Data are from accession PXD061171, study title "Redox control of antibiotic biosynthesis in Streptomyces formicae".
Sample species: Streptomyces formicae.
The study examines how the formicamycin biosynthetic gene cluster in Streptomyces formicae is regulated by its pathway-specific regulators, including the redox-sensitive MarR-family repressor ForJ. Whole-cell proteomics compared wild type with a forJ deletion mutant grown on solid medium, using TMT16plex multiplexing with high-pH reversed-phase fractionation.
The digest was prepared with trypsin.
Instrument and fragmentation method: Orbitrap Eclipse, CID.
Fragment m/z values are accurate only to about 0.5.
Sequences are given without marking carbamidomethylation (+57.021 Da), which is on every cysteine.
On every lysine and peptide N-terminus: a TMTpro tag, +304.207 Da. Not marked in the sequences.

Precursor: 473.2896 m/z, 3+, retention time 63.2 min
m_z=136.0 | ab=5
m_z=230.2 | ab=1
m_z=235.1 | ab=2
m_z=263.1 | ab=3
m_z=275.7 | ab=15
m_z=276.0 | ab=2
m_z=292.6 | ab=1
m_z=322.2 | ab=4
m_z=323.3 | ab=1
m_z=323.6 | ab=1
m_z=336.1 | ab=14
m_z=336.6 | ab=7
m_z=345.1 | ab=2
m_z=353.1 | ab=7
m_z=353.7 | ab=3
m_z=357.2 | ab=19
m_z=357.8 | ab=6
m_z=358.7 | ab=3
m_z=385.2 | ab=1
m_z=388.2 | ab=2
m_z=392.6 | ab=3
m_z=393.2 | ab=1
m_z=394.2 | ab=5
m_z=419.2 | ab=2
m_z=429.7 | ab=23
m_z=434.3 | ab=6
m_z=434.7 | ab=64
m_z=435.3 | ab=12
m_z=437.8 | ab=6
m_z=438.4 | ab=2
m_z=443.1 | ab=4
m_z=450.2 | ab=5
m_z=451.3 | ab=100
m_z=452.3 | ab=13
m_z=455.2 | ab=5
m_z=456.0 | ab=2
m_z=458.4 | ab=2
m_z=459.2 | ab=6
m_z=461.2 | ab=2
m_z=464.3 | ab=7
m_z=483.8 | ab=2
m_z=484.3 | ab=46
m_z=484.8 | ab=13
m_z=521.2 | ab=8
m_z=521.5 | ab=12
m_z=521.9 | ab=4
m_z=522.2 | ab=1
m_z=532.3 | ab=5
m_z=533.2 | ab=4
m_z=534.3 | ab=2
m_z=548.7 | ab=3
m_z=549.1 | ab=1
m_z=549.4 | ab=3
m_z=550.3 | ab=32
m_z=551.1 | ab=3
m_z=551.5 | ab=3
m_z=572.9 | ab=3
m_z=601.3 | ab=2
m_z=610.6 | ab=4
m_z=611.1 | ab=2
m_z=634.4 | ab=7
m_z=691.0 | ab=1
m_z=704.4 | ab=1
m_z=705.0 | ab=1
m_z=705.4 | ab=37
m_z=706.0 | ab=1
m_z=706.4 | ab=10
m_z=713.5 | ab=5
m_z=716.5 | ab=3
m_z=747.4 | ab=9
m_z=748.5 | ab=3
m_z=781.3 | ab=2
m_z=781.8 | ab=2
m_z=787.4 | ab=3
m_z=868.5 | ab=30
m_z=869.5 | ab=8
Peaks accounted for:
ion	m/z
y1 +K	451.3
y2 +V	550.3
y2++	275.7
y3 +Y	713.5
y3++	357.2
b2 +ES	521.5
b3 +L	634.4
b4 +A	705.4
b5 +Y	868.5
b5++	434.7
b6++ +V	484.3
imm. Y	136.0
y1 13C	452.3
b5 13C	869.5
Call: ESLAYVK
How sure: very strong
Alternative assignments: -
PTMs: only the fixed ones
Mass error: -0.3 ppm
Explained intensity: 61%
Bonds covered: 5 of 6
Source protein: Bifunctional protein (KY5_1314c, A0A291Q3Z8)
Species: Streptomyces formicae
Observed mass: 1416.847 Da
Stretches of unproven order: E1-S2